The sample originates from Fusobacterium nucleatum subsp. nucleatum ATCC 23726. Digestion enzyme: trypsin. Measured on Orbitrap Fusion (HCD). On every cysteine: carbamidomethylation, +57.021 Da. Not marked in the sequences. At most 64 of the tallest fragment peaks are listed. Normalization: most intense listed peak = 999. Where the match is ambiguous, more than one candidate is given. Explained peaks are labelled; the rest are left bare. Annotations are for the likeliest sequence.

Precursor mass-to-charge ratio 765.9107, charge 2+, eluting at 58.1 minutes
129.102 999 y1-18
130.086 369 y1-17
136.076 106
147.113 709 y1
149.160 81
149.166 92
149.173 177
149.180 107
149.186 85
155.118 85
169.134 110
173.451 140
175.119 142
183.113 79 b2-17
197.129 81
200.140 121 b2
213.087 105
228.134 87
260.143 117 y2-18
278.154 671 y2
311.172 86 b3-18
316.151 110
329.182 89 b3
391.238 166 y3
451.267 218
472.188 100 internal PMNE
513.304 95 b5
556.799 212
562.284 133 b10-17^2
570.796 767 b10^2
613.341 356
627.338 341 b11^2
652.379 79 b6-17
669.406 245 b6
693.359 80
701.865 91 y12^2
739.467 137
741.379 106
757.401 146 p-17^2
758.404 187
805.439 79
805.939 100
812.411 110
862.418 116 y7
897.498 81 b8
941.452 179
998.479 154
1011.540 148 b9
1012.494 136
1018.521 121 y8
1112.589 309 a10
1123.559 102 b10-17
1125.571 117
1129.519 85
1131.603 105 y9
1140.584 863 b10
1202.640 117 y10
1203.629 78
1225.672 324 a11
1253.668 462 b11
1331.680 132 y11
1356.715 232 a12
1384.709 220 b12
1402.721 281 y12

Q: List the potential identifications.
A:
* KAEAIRPMNELMK	very high

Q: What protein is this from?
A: Chaperonin HslO (hslO, D5RF94), residues 181 to 193.

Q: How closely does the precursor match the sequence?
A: Theoretical m/z = 765.9102, thus error = +0.7 ppm.